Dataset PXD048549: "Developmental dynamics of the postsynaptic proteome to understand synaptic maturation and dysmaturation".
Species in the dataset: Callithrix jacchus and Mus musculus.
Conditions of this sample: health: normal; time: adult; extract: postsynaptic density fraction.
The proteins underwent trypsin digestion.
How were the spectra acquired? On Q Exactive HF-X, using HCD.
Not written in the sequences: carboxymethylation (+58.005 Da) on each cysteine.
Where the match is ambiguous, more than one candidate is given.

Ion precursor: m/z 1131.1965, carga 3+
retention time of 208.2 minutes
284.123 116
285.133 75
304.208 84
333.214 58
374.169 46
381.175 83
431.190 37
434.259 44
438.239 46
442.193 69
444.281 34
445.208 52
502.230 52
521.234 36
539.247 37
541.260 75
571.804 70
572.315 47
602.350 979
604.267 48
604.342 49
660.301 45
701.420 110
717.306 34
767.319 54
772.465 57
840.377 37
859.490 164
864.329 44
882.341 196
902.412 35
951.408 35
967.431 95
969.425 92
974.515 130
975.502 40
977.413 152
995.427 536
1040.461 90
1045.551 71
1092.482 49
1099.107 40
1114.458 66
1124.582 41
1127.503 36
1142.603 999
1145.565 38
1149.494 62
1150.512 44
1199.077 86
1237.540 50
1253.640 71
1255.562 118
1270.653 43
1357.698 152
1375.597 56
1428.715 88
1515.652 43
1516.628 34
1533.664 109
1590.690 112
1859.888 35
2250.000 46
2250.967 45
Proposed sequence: FHTSMYDLPGPESAGPFEASQPADSAVPATSVK
ID confidence: confident, 99%
Elemental formula: C150H223N37O51S; Calculated mass: 3390.5714 Da; Explained intensity: 81%; Backbone bonds with an ion: 21 of 32; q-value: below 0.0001; Protein: Microtubule associated protein 1A (MAP1A, F7HYN0); Position in protein: 1006-1038; Species: Callithrix jacchus
What each peak is: 333.21 (y3), 434.26 (y4), 602.35 (y6), 701.42 (y7), 772.47 (y8), 859.49 (y9), 974.52 (y10), 1045.55 (y11), 1142.60 (y12), 571.80 (y12++), 1270.65 (y13), 1357.70 (y14), 1428.72 (y15), 1199.08 (y25++), 285.13 (b2), 767.32 (b6), 882.34 (b7), 995.43 (b8), 1092.48 (b9), 1149.49 (b10), 1375.60 (b12), 1533.66 (b14), 1590.69 (b15), 2250.00 (b21), 1124.58 (y12-H2O), 1253.64 (y13-NH3), 864.33 (b7-H2O), 977.41 (b8-H2O), 1515.65 (b14-H2O), 967.43 (a8), 284.12 (int. GPE), 374.17 (int. PFE), 381.18 (int. PGPE), 431.19 (int. GPFE), 442.19 (int. PESAG), 445.21 (int. PFEA), 539.25 (int. PGPESA), 541.26 (int. PADSAV), 660.30 (int. PFEASQ)